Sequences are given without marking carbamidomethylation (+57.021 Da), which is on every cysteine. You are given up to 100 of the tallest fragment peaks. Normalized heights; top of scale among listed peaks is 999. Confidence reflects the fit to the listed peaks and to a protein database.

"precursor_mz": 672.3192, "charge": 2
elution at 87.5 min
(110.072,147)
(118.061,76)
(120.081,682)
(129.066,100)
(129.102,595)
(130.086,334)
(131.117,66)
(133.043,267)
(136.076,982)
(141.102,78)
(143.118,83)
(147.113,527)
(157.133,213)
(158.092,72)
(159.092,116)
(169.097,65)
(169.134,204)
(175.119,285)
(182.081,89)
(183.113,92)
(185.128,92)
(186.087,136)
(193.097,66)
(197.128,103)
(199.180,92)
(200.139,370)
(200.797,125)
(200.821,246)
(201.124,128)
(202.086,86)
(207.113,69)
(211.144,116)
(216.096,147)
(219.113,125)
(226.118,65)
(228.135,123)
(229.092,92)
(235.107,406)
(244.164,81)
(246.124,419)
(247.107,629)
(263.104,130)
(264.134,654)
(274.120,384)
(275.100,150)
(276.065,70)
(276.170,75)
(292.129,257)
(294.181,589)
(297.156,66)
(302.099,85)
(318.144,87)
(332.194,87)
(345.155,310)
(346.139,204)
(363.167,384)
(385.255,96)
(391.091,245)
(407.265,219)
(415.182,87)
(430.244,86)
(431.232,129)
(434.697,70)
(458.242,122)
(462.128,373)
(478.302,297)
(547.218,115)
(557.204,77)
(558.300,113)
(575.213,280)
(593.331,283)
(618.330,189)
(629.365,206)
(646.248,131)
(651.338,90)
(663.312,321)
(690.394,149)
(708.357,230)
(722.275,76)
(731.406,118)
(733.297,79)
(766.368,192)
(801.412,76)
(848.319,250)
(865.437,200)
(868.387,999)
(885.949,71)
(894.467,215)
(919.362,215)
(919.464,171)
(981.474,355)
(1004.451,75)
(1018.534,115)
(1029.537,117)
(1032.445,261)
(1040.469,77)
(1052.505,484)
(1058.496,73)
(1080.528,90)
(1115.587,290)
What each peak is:
ion	m/z
y1	147.113
y2	294.181
y3	407.265
y4	478.302
y5	593.331
y6	708.357
y7	868.387
y7++	434.697
y8	981.474
y9	1052.505
b2	292.129
b3	363.167
y1-H2O	129.102
y1-NH3	130.086
y2-H2O	276.170
b2-H2O	274.120
b2-NH3	275.100
b3-H2O	345.155
b3-NH3	346.139
b4-H2O	458.242
b6-H2O	733.297
b7-H2O	848.319
b8-H2O	919.362
b9-H2O	1032.445
a2	264.134
prec-H2O++	663.312
internal AI-CO	157.133
internal AI	185.128
internal YA-CO	207.113
internal YA	235.107
internal CD	276.065
internal DDA	302.099
internal ALF	332.194
internal CDD	391.091
internal DDAL	415.182
internal CDDA	462.128
F immonium	120.081
C(cam) immonium	133.043
Y immonium	136.076
Top hit: QYAICDDALFK
P(correct): 99%
Error: +0.8 ppm; Explained intensity: 59%; Backbone bonds with an ion: 9 of 10; Protein: DM2 domain-containing protein (GEV33_013592, A0A8J6GZV9); Residues: 139-149; Taxon: Tenebrio molitor; Order not fixed by the main ion series: Q1-Y2

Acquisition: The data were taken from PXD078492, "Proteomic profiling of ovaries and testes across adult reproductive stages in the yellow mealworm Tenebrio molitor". Sample origin: Tenebrio molitor. Experimental condition: material: ovary; time: 1 days post-eclosion. enzyme=trypsin. Instrument and fragmentation method: Q Exactive HF, HCD.